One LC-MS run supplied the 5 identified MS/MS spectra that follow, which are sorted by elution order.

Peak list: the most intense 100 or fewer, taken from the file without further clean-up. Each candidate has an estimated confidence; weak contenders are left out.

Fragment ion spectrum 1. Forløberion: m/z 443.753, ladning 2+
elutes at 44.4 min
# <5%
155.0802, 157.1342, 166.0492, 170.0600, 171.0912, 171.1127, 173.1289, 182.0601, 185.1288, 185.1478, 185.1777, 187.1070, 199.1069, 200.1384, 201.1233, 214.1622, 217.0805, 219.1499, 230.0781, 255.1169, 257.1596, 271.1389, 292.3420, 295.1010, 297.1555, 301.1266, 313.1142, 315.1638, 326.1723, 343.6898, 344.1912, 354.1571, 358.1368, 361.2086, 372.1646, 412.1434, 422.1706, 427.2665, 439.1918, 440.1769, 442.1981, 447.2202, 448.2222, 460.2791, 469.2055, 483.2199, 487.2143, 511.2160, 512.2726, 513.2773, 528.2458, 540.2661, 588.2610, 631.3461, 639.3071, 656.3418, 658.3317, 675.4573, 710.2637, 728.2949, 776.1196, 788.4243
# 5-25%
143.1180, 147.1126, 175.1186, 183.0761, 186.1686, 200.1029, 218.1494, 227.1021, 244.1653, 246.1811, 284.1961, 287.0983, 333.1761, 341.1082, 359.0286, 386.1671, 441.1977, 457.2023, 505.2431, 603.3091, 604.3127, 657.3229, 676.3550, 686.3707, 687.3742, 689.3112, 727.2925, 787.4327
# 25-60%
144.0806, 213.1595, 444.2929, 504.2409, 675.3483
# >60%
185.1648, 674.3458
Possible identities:
1. VIAVGNDAK (prob. 99%)
Peak identities:
147.1126: y1+
218.1494: y2+
333.1761: y3+
447.2202: y4+
504.2409: y5+
603.3091: y6+
674.3458: y7+
787.4327: y8+
213.1595: b2+
284.1961: b3+
200.1384: y2-H2O+
201.1233: y2-NH3+
315.1638: y3-H2O+
487.2143: y5-NH3+
656.3418: y7-H2O+
657.3229: y7-NH3+
185.1648: a2+
143.1180: int AV-CO
157.1342: int IA-CO
171.1127: int AV
185.1288: int IA
230.0781: int ND
271.1389: int VGN
287.0983: int GND
358.1368: int GNDA
386.1671: int VGND
186.1686: a2+ isotope
214.1622: b2+ isotope
448.2222: y4+ isotope
505.2431: y5+ isotope
604.3127: y6+ isotope
658.3317: y7-NH3+ isotope
675.3483: y7+ isotope
676.3550: y7+ 2nd isotope

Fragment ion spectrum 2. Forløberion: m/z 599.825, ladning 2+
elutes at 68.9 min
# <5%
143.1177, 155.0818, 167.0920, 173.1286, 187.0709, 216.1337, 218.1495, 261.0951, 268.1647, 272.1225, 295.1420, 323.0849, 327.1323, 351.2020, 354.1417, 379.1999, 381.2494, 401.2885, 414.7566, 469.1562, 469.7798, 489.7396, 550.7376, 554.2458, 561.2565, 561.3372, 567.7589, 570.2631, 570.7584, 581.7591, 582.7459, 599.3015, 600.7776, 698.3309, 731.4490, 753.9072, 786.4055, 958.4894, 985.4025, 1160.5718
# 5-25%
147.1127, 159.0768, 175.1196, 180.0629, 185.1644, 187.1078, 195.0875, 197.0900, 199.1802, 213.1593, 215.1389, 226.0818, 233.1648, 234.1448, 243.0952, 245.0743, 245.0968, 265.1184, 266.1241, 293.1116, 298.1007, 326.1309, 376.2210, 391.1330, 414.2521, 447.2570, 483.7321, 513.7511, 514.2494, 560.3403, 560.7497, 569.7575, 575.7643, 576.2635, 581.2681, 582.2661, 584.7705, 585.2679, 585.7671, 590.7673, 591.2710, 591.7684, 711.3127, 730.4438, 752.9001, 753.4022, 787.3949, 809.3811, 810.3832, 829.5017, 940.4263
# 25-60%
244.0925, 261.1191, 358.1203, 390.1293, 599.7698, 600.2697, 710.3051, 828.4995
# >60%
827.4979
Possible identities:
1. GADQPGLLASAAK (prob. 99%)
Peak identities:
147.1127: y1+
218.1495: y2+
376.2210: y4+
447.2570: y5+
560.3403: y6+
730.4438: y8+
827.4979: y9+
414.2521: y9++
244.0925: b3+
226.0818: b3-H2O+
354.1417: b4-H2O+
268.1647: int PGL
381.2494: int PGLL
245.0968: b3+ isotope
414.7566: y9++ isotope
731.4490: y8+ isotope
828.4995: y9+ isotope
829.5017: y9+ 2nd isotope

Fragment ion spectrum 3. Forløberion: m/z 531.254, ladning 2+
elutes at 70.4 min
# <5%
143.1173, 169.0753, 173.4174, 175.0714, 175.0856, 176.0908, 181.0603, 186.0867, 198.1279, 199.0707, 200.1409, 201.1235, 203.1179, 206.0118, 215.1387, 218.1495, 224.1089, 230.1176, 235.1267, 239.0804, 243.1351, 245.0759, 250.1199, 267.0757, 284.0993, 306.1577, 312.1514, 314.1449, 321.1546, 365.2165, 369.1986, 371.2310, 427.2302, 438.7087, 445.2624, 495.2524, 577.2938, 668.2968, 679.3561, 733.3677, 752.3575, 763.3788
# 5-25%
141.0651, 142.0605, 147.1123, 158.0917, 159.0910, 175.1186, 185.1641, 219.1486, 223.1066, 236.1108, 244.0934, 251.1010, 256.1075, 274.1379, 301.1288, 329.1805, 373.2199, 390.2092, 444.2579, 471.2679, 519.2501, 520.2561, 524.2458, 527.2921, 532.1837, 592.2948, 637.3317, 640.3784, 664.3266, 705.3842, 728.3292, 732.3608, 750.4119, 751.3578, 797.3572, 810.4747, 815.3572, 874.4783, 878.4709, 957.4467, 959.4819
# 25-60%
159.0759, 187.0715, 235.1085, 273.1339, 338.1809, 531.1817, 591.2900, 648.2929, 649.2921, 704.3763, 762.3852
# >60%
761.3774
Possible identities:
1. NWLEESQR (prob. 99%)
Peak identities:
175.1186: y1+
390.2092: y3+
519.2501: y4+
648.2929: y5+
761.3774: y6+
301.1288: b2+
158.0917: y1-NH3+
284.0993: b2-NH3+
273.1339: a2+
159.0910: W immonium
274.1379: a2+ isotope
520.2561: y4+ isotope
649.2921: y5+ isotope
762.3852: y6+ isotope
Likely co-fragmented peptide: GEGLLM[Oxidation]APTR (2+), giving b2+ 187.0715, b3+ 244.0934, y3+ 373.2199, y4+ 444.2579, y5+ 591.2900, y6+ 704.3763, y8+ 874.4783

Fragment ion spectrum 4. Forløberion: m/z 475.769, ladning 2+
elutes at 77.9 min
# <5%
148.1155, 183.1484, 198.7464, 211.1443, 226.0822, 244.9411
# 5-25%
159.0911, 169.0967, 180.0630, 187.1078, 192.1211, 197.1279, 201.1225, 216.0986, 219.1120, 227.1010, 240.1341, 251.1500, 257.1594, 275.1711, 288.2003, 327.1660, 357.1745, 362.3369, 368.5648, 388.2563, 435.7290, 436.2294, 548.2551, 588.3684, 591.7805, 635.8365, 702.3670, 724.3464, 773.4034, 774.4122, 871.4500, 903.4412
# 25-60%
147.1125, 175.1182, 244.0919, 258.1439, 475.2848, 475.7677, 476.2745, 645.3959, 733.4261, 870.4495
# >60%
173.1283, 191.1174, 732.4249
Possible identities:
1. AFSGLSLQK (prob. 99%)
Peak identities:
147.1125: y1+
275.1711: y2+
388.2563: y3+
588.3684: y5+
645.3959: y6+
732.4249: y7+
219.1120: b2+
257.1594: y2-H2O+
258.1439: y2-NH3+
191.1174: a2+
475.7677: precursor++
173.1283: int LS-CO
201.1225: int LS
148.1155: y1+ isotope
192.1211: a2+ isotope
733.4261: y7+ isotope

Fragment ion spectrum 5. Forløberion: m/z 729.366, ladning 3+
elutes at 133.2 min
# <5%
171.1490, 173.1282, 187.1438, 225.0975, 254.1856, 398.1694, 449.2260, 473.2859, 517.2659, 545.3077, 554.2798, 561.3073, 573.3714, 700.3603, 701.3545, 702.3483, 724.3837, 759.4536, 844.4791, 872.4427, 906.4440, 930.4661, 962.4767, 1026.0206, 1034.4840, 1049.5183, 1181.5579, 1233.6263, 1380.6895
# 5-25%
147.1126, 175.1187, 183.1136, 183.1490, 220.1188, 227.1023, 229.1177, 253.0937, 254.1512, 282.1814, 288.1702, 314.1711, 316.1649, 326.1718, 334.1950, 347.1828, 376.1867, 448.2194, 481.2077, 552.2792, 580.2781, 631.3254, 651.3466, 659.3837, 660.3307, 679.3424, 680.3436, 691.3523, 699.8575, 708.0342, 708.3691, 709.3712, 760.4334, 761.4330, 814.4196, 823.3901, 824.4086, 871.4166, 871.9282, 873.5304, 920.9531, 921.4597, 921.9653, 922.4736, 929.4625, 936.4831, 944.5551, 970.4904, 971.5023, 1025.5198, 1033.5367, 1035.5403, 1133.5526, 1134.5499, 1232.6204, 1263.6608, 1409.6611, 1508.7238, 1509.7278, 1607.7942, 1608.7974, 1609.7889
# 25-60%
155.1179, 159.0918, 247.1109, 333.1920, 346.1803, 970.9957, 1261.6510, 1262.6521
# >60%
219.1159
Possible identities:
1. M[Oxidation]VVVDIDHPEVLDFIDWK (prob. 99%)
Peak identities:
147.1126: y1+
333.1920: y2+
448.2194: y3+
561.3073: y4+
708.3691: y5+
823.3901: y6+
936.4831: y7+
1035.5403: y8+
1261.6510: y10+
631.3254: y10++
699.8575: y11++
871.4166: y14++
920.9531: y15++
970.4904: y16++
247.1109: b2+
346.1803: b3+
316.1649: y2-NH3+
691.3523: y5-NH3+
1380.6895: y11-H2O+
1608.7974: y13-H2O+
183.1136: b2-CH4SO+
282.1814: b3-CH4SO+
724.3837: b7-CH4SO+
1607.7942: b14-H2O+
219.1159: a2+
708.0342: precursor-CH4SO+++
225.0975: int DH-CO
227.1023: int PE
229.1177: int DI
253.0937: int DH
314.1711: int VVD
326.1718: int PEV
376.1867: int LDF
554.2798: int PEVLD
701.3545: int PEVLDF
159.0918: W immonium
220.1188: a2+ isotope
334.1950: y2+ isotope
347.1828: b3+ isotope
449.2260: y3+ isotope
700.3603: y11++ isotope
709.3712: y5+ isotope
921.4597: y15++ isotope
921.9653: y15++ 2nd isotope
922.4736: y15++ 3rd isotope
970.9957: y16++ isotope
971.5023: y16++ 2nd isotope
1262.6521: y10+ isotope
1263.6608: y10+ 2nd isotope
1609.7889: y13-H2O+ isotope

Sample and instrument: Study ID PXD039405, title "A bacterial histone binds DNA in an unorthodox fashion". Sample details: organism: Bdellovibrio bacteriovorus; material: cells; extract: whole cell extract; method: Q Exactive, HCD, 120 min gradient. The proteins underwent trypsin digestion. The technique used to fragment the peptides was HCD.